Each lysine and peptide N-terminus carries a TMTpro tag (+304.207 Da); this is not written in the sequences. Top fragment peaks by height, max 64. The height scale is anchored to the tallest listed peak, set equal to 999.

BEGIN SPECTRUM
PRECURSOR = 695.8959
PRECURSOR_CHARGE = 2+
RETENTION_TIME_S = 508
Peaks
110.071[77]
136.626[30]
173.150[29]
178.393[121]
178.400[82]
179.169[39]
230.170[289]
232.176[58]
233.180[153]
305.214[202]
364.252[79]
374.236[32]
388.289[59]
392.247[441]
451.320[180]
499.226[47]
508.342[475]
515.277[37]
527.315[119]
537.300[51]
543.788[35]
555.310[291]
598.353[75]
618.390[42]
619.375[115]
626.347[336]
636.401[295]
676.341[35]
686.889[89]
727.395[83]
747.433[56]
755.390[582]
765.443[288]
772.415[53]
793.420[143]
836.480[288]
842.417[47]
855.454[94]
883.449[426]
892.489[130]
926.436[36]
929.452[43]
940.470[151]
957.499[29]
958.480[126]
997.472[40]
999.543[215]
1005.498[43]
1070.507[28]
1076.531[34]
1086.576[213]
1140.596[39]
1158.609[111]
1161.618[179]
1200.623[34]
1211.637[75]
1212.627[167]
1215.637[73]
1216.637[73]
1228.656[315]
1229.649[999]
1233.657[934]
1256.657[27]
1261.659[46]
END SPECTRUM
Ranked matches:
* SYAEQGK (99%)
Molecular formula: C49[13C]14H101N11[15N]4O19 | Calculated monoisotopic mass: 1389.7749 Da | Precursor mass error: +1.7 ppm | Explained intensity: 49% | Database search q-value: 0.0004 | Observed mass: 1389.777 Da | Order not shown by the fragments: none
Fragment ions:
- cleaved tag, 305.214
- a1, 364.252
- b1, 392.247
- y1, 451.320
- y2, 508.342
- a2, 527.315
- b2-H2O, 537.300
- b2, 555.310
- a3, 598.353
- y3-H2O, 618.390
- y3-NH3, 619.375
- b3, 626.347
- y3, 636.401
- p-H2O++, 686.889
- a4, 727.395
- y4-H2O, 747.433
- b4, 755.390
- y4, 765.443
- y5, 836.480
- a5, 855.454
- b5, 883.449
- b6, 940.470
- y6, 999.543

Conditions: Source organism: Saccharomyces cerevisiae. The study profiles proteome and phosphoproteome changes during S-phase progression and mitotic arrest in budding yeast. Triplicate cultures were synchronized in G1 with alpha factor and released into fresh medium (harvested at 30 and 40 min, early and late S-phase) or into nocodazole (harvested at 90 min, mitotic arrest). Samples were multiplexed with TMT isobaric tags. Sample conditions: strain: W303; material: cells; genotype: wild type; medium: YEPD (yeast extract, peptone, glucose); method: TMT isobaric labelling. Proteins were subjected to digestion with trypsin. Acquired with HCD fragmentation.